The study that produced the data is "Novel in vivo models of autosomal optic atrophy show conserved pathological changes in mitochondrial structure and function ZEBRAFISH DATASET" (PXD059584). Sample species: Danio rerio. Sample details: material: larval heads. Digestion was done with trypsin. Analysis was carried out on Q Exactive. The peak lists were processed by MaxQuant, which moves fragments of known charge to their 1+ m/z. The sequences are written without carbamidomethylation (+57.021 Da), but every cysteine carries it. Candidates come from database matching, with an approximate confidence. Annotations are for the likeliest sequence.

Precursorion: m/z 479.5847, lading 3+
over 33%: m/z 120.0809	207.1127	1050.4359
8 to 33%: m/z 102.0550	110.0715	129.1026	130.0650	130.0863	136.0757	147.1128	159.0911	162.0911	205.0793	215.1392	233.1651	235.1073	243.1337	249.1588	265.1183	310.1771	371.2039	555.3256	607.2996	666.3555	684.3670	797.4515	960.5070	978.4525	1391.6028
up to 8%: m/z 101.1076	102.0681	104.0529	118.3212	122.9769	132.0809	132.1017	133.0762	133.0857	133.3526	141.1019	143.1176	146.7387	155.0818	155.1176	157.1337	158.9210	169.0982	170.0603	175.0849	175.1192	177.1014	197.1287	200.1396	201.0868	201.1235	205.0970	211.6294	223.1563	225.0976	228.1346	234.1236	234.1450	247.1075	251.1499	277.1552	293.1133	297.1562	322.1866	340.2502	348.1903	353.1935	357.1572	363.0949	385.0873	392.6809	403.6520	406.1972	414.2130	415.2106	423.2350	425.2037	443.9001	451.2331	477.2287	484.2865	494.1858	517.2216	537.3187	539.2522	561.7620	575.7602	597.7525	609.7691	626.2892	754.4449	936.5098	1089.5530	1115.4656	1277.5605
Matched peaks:
101.1076 → Imm-K
102.0550 → Imm-E
110.0715 → Imm-H
120.0809 → Imm-F
129.1026 → y1-H2O
130.0863 → y1-NH3
136.0757 → Imm-Y
147.1128 → y1
177.1014 → y3-H2O(2+)
201.0868 → EA internal
207.1127 → a2
215.1392 → LE-CO internal
223.1563 → LH-CO internal
225.0976 → HS internal
234.1450 → y2
235.1073 → b2
243.1337 → LE internal
249.1588 → YL-CO internal
251.1499 → LH internal
265.1183 → EY-CO internal
277.1552 → YL internal
293.1133 → EY internal
322.1866 → ALH internal
348.1903 → b3
353.1935 → y3-H2O
371.2039 → y3
406.1972 → LEY internal
477.2287 → b4
484.2865 → y4
537.3187 → y5-H2O
555.3256 → y5
666.3555 → y6-H2O
684.3670 → y6
797.4515 → y7
960.5070 → y8
1089.5530 → y9
Likeliest peptide: SFLEYLEALHSK
Estimated confidence: confident
Modifications: none
Protein: Guanine nucleotide-binding protein-like 1 (gnl1, Q1LXP8)
Neutral mass: 1435.732 Da
Residues whose order the peaks leave open: S1-F2